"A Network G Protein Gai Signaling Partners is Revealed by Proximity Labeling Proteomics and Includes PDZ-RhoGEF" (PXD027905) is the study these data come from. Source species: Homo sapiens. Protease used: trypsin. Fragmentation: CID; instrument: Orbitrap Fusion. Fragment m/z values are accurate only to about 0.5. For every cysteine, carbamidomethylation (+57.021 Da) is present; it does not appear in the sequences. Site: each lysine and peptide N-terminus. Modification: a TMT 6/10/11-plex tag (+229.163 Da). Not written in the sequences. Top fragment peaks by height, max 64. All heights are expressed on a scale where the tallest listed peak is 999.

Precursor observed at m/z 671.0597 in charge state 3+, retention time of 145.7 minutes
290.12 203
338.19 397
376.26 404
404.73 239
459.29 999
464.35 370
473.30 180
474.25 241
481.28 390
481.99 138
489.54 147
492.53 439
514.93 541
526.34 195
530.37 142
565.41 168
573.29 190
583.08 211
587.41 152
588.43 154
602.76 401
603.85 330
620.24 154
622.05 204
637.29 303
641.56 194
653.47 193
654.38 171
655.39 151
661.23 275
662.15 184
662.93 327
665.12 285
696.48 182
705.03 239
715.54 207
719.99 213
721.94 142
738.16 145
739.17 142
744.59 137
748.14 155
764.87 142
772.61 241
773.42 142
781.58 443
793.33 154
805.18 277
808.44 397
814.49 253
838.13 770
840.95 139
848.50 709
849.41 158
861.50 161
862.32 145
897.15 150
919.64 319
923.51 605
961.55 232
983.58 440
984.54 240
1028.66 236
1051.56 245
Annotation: 290.12 y2 +DR | 474.25 y4 +AL | 983.58 y9 | 492.53 y9^2 | 715.54 b5 | 814.49 b6 +V | 1028.66 b8 +LT | 514.93 b8^2 | 620.24 b10^2 +PL | 705.03 b12^2 +VA | 805.18 b14^2 +EA | 861.50 b15^2 +L | 459.29 a3 | 665.12 parent-H2O^3 | 984.54 y9 13C
First choice: GTVDIVLTPLVAEALDR, probability 90%
Modifications: only the fixed ones | Formula: C87[13C]4H156N21[15N]O28 | Monoisotopic mass: 2010.1564 Da | Intensity explained: 29% | Protein: Bridge-like lipid transfer protein family member 1 (BLTP1, Q2LD37) | Position in protein: 1623-1639 | Taxon: Homo sapiens | Measured neutral mass: 2010.157 Da | Order taken from the database: G1-I5, L7-T8, P9-L10, V11-A12, D16-R17